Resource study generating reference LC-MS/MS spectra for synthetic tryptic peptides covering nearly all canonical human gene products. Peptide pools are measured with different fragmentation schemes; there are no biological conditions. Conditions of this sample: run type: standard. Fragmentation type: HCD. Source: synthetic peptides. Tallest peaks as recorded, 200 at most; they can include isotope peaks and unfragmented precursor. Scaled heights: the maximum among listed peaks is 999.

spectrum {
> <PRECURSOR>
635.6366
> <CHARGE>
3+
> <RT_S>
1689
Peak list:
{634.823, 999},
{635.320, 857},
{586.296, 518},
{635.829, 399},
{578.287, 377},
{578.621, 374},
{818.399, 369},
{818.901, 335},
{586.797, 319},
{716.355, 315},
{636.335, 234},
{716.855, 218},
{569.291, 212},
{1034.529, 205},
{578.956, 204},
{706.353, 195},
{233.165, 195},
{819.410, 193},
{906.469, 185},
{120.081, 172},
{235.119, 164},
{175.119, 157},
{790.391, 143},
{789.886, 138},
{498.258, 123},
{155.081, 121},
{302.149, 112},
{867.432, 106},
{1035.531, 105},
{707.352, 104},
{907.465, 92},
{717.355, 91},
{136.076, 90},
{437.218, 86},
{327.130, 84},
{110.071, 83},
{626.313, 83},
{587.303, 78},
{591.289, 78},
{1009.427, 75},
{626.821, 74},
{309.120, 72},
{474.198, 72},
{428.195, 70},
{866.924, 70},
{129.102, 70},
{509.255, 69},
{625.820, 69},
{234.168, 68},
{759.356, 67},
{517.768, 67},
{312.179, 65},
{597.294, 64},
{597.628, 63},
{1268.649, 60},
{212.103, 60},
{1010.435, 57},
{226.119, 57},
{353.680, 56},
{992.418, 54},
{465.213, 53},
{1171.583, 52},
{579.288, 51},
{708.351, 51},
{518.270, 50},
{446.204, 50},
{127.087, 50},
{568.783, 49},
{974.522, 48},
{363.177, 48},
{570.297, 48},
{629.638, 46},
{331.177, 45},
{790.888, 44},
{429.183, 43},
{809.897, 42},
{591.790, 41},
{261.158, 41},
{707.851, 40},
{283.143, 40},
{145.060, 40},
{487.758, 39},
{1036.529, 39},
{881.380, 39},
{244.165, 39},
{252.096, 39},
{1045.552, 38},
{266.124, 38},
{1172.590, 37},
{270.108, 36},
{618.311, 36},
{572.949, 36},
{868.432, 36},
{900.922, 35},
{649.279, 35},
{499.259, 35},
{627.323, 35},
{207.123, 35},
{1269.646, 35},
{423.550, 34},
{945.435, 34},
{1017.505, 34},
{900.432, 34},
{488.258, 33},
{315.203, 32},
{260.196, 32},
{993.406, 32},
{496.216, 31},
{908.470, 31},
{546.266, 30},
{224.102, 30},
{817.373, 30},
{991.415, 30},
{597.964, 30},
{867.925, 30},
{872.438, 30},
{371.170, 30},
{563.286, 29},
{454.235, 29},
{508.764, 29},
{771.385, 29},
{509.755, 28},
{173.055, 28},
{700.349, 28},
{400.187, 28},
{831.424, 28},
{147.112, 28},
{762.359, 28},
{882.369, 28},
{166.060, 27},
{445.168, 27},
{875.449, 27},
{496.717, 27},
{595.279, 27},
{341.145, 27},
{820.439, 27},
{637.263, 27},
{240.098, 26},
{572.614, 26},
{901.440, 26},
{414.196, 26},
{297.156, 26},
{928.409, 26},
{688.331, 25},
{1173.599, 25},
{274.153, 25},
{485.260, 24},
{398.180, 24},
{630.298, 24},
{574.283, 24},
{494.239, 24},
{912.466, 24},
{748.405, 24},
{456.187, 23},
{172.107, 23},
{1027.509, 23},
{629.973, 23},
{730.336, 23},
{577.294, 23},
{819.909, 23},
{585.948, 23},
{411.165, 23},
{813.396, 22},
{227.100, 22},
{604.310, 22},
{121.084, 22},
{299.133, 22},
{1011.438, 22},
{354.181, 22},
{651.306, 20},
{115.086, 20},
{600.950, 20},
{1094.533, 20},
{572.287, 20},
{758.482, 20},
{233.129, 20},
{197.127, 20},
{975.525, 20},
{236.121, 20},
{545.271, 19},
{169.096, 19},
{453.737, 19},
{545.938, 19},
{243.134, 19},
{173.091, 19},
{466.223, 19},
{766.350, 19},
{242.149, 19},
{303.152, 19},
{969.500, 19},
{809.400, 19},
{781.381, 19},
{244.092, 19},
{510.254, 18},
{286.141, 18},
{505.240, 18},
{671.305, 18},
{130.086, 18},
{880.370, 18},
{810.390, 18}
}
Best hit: DGPGFYPHQSLHAWHR (confident, 99%)
Mods: none
Elemental formula: C88H117N27O22
Theoretical neutral mass: 1903.8866 Da
Mass error: +0.7 ppm
Intensity explained: 58%
Observed mass: 1903.888 Da
Labelled peaks:
- 110.071: immonium H
- 120.081: immonium F
- 121.084: immonium F+i
- 127.087: int GP-CO
- 136.076: immonium Y
- 145.060: a2
- 155.081: int GP
- 173.055: b2
- 175.119: y1
- 207.123: int PH-CO
- 212.103: int GPG
- 235.119: int PH
- 236.121: int PH+i
- 252.096: b3-H2O
- 266.124: int HQ
- 270.108: b3
- 299.133: a4
- 302.149: int PGF
- 303.152: int PGF+i
- 309.120: b4-H2O
- 312.179: y2
- 327.130: b4
- 353.680: y5(2+)
- 354.181: y5(2+)+i
- 363.177: int PHQ
- 398.180: int YPH
- 446.204: a5
- 453.737: y7(2+)
- 456.187: b5-H2O
- 465.213: int PGFY
- 474.198: b5
- 498.258: y3
- 499.259: y3+i
- 508.764: y8-H2O(2+)
- 509.255: y8-NH3(2+)
- 509.755: y8-NH3(2+)+i
- 510.254: y8-NH3(2+)+2i
- 517.768: y8(2+)
- 518.270: y8(2+)+i
- 545.938: y13(3+)
- 569.291: y4
- 570.297: y4+i
- 577.294: y9-H2O(2+)
- 578.287: y14(3+)
- 578.621: y14(3+)+i
- 578.956: y14(3+)+2i
- 579.288: y14(3+)+3i
- 586.296: y9(2+)
- 586.797: y9(2+)+i
- 587.303: y9(2+)+2i
- 597.294: y15(3+)
- 597.628: y15(3+)+i
- 597.964: y15(3+)+2i
- 625.820: y10-H2O(2+)
- 626.313: y10-NH3(2+)
- 629.638: precursor-H2O(3+)
- 629.973: precursor-H2O(3+)+i
- 637.263: b6
- 700.349: int PHQSLH
- 706.353: y5
- 707.352: y5+i
- 708.351: y5+2i
- 716.355: y11(2+)
- 716.855: y11(2+)+i
- 717.355: y11(2+)+2i
- 781.381: y12-NH3(2+)
- 789.886: y12(2+)
- 790.391: y12(2+)+i
- 790.888: y12(2+)+2i
- 809.400: y13-H2O(2+)
- 818.399: y13(2+)
- 818.901: y13(2+)+i
- 819.410: y13(2+)+2i
- 819.909: y13(2+)+3i
- 866.924: y14(2+)
- 867.432: y14(2+)+i
- 906.469: y7
- 907.465: y7+i
- 908.470: y7+2i
- 1017.505: y8-NH3
- 1034.529: y8
- 1035.531: y8+i
- 1036.529: y8+2i
- 1171.583: y9
- 1172.590: y9+i
- 1173.599: y9+2i
- 1268.649: y10
- 1269.646: y10+i